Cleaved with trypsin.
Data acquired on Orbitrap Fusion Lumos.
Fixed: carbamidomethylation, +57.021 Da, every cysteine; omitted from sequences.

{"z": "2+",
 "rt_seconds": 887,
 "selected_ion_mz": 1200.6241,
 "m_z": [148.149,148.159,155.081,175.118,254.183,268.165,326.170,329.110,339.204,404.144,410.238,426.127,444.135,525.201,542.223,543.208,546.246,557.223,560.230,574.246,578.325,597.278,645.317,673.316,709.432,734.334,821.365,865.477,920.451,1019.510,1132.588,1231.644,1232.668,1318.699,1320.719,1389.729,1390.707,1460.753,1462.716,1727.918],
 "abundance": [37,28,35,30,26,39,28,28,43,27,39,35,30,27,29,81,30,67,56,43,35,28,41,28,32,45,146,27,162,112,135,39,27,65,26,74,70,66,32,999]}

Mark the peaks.
175.118: y1+ +R, 597.278: y5+, 734.334: y6+ +H, 821.365: y7+ +S, 920.451: y8+ +V, 1019.510: y9+ +V, 1132.588: y10+ +L, 1231.644: y11+ +V, 1318.699: y12+ +S, 1389.729: y13+ +A, 1460.753: y14+ +A, 1727.918: y17+ +PGL, 560.230: b6+, 673.316: b7+ +I, 542.223: b6-H2O+, 543.208: b6-NH3+, 645.317: a7+, 155.081: int PG, 268.165: int GIP, 339.204: int PGLA, 410.238: int PGLAA

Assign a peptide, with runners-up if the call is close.
VNSDSGIPGLAASVLVVSHGAYMR (0.99)

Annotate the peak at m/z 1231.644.
Peak m/z 1231.644 -> y11+: the last 11 residues (VLVVSHGAYMR), charge 1+.

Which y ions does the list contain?
y1, y5, y6, y7, y8, y9, y10, y11, y12, y13, y14 and y17.

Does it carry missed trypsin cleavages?
No missed cleavages.

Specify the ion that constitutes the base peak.
m/z 1727.918 is y17+: the last 17 residues (PGLAASVLVVSHGAYMR), charge 1+.